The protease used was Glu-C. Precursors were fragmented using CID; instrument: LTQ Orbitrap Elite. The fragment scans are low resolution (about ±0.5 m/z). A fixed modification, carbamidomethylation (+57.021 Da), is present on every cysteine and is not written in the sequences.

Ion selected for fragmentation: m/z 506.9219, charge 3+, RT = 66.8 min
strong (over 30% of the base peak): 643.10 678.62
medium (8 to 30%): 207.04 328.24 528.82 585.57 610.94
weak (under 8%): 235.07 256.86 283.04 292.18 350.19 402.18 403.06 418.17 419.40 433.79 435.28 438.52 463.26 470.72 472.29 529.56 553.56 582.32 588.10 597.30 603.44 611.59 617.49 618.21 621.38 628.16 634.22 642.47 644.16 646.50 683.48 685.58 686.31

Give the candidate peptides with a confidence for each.
YADILM(ox)QTEKKY, probability 0.99

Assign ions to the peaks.
472.29 is y7++, 528.82 is y8++, 585.57 is y9++, 643.10 is y10++, 678.62 is y11++, 235.07 is b2, 350.19 is b3, 463.26 is b4, 207.04 is a2

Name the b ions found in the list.
b2, b3 and b4.